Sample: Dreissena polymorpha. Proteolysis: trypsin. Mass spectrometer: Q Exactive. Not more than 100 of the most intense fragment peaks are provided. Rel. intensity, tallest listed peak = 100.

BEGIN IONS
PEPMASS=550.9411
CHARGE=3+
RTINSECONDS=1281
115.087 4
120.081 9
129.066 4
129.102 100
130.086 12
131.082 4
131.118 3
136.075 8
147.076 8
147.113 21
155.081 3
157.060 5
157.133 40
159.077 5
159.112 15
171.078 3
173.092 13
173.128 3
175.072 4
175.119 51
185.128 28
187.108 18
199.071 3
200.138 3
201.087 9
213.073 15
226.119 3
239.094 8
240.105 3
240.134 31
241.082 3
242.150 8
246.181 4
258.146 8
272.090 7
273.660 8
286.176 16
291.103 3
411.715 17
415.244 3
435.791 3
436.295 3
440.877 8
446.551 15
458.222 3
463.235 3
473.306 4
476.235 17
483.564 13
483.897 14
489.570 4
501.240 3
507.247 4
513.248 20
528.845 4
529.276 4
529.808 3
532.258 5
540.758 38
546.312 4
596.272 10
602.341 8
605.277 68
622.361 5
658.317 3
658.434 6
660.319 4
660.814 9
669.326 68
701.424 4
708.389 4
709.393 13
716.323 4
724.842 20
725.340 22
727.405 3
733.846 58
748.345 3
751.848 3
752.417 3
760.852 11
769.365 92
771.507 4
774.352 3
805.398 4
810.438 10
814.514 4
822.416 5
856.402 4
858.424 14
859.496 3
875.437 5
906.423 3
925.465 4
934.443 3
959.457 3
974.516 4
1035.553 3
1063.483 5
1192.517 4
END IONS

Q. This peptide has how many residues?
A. Residues: 13.

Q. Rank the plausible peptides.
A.
1) IAEKEEEFENTRR (confidence 99%)

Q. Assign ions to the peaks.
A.
120.081  Imm-F
157.133  a2
173.092  int AE-CO
175.119  y1
185.128  b2
201.087  int AE
240.134  int EK-H2O
258.146  int EK
273.660  y4^2
286.176  a3
411.715  y6^2
415.244  y3-NH3
446.551  y10^3
458.222  int AEKE
476.235  y7^2
489.570  y11^3
501.240  int ENTR
513.248  y12^3
540.758  y8^2
546.312  y4
596.272  y9-H2O^2
605.277  y9^2
660.319  y10-H2O^2
669.326  y10^2
724.842  y11-H2O^2
725.340  y11-NH3^2
733.846  y11^2
760.852  y12-NH3^2
769.365  y12^2
805.398  y6-NH3
822.416  y6
934.443  y7-NH3
1063.483  y8-NH3
1192.517  y9-NH3